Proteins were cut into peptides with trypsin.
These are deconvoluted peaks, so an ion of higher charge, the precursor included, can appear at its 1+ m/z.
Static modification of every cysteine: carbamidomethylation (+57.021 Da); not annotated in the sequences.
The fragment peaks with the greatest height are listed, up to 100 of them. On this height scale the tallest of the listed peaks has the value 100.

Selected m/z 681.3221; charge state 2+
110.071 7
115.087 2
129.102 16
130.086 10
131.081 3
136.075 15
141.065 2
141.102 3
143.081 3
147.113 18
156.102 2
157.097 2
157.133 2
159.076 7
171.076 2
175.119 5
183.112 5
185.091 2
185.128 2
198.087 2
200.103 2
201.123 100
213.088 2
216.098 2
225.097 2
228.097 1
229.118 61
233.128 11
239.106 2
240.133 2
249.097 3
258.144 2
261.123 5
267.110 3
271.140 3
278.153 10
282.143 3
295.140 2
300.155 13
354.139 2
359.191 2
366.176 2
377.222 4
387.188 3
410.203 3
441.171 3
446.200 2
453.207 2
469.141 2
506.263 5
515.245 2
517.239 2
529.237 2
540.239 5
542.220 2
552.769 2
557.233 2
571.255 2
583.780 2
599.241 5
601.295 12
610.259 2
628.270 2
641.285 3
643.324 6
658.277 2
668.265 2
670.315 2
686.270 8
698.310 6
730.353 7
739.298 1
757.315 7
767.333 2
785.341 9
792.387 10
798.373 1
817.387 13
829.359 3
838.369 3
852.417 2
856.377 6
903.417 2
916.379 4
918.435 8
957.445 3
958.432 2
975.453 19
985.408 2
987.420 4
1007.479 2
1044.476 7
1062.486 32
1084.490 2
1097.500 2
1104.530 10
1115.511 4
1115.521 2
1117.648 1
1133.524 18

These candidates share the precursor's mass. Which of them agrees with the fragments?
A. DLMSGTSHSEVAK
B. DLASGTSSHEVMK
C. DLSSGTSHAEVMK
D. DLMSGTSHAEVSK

DLASGTSSHEVMK, labeled B.

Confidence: almost certain
Fragment annotation: 110.071 imm(H) | 129.102 y1-H2O+ | 130.086 y1-NH3+ | 131.081 int AS-CO | 141.065 int AS-H2O | 147.113 y1+ | 157.133 int LA-CO | 159.076 int AS | 185.128 int LA | 198.087 int ASG-H2O | 201.123 a2+ | 216.098 int ASG | 225.097 int SH | 229.118 b2+ | 249.097 int HE-H2O | 261.123 y2-NH3+ | 267.110 int HE | 278.153 y2+ | 282.143 b3-H2O+ | 300.155 b3+ | 354.139 int SHE | 359.191 a4+ | 366.176 int HEV | 377.222 y3+ | 387.188 b4+ | 441.171 int SSHE | 453.207 int SHEV | 506.263 y4+ | 643.324 y5+ | 730.353 y6+ | 817.387 y7+ | 838.369 b9-H2O+ | 856.377 b9+ | 918.435 y8+ | 957.445 y9-H2O+ | 958.432 y9-NH3+ | 975.453 y9+ | 1044.476 y10-H2O+ | 1062.486 y10+ | 1084.490 b11+ | 1115.511 y11-H2O+ | 1133.524 y11+